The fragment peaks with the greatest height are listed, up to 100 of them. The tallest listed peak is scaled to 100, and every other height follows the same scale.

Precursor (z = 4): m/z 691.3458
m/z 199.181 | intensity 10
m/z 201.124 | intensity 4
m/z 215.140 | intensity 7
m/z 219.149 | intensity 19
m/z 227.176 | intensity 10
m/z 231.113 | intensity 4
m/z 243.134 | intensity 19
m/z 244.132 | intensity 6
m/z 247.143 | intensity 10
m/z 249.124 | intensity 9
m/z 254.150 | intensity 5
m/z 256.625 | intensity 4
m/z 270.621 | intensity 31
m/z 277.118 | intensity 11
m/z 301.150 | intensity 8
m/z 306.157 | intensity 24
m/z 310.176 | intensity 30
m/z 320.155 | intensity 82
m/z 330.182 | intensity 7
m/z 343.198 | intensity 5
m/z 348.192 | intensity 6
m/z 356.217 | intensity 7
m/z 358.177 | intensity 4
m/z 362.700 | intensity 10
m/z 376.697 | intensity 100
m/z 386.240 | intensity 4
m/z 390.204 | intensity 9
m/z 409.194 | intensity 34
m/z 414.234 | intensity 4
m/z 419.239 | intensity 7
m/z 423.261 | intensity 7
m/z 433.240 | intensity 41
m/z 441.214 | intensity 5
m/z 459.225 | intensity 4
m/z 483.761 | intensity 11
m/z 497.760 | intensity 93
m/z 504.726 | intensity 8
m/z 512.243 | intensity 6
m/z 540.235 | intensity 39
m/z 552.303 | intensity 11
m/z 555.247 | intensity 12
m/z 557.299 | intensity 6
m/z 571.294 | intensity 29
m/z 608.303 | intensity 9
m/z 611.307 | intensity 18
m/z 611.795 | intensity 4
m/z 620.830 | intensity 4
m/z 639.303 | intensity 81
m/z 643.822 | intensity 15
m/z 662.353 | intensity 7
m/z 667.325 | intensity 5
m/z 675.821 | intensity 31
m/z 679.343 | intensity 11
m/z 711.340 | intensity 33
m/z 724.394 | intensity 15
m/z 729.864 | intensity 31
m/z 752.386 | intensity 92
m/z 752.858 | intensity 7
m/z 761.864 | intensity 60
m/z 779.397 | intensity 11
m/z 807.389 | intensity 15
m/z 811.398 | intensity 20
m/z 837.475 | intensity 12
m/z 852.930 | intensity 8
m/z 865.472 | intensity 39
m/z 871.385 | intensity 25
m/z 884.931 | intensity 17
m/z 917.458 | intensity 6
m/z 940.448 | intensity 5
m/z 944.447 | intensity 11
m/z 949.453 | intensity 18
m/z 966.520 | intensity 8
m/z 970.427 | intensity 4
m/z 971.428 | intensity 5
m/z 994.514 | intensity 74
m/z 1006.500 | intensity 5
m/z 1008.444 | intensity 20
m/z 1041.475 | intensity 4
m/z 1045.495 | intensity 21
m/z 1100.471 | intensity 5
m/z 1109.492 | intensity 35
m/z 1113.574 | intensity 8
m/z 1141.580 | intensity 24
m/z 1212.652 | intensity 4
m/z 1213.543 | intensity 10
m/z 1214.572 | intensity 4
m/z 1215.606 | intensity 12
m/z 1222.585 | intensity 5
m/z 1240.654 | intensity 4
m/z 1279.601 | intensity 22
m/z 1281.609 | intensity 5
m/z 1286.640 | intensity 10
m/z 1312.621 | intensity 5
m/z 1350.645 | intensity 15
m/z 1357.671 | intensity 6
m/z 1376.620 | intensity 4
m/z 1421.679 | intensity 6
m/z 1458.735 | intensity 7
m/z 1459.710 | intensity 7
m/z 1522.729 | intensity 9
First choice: RDHMVLLEFVTAAGITHGM[+15.9949]DELYK [99%]
PTMs: oxidation on M19 | Precursor error: -1.0 ppm | Share of listed intensity explained: 89% | Bond coverage: 19 of 23 | Protein match: Green fluorescent protein (GFP, P42212)
Interpreted peaks:
ion	m/z
internal LL-CO	199.181
internal VT	201.124
internal IT	215.140
internal FV-CO	219.149
internal LL	227.176
internal LE	243.134
internal FV	247.143
internal EF-CO	249.124
b_4^2+	270.621
internal EF	277.118
internal TAAG	301.150
y_2	310.176
b_5^2+	320.155
internal FVT-H2O	330.182
internal VTAA	343.198
internal FVT	348.192
internal LLE	356.217
b_6^2+	376.697
internal LEF	390.204
b_3	409.194
y_3	423.261
b_7^2+	433.240
b_8^2+	497.760
y_8^2+	504.726
a_4	512.243
b_4	540.235
y_4	552.303
y_9^2+	555.247
b_9^2+	571.294
a_5	611.307
y_10^2+	611.795
b_10^2+	620.830
b_5	639.303
y_12-CH4SO^2+	643.822
b_11-H2O^2+	662.353
y_5	667.325
y_12^2+	675.821
y_13-CH4SO^2+	679.343
y_13^2+	711.340
a_6	724.394
y_14-CH4SO^2+	729.864
b_6	752.386
y_14-H2O^2+	752.858
y_14^2+	761.864
y_15-CH4SO^2+	779.397
y_7-CH4SO	807.389
y_15^2+	811.398
a_7	837.475
y_16-CH4SO^2+	852.930
b_7	865.472
y_7	871.385
y_16^2+	884.931
y_17-CH4SO^2+	917.458
y_17-H2O^2+	940.448
y_8-CH4SO	944.447
y_17^2+	949.453
a_8	966.520
b_8	994.514
y_8	1008.444
y_9-CH4SO	1045.495
y_9	1109.492
b_9	1141.580
a_10	1212.652
y_11-CH4SO	1215.606
y_10	1222.585
b_10	1240.654
y_11	1279.601
y_12-CH4SO	1286.640
y_12	1350.645
y_13-CH4SO	1357.671
y_13	1421.679
y_14	1522.729

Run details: This one is from Streptococcus pneumoniae D39. Sample details: strain: D39; material: cell lysate; medium: C+Y medium; time: exponential phase (OD600 0.2); extract: GFP-Trap pull-down. The sample was digested using trypsin. The instrument used was Orbitrap Exploris 480.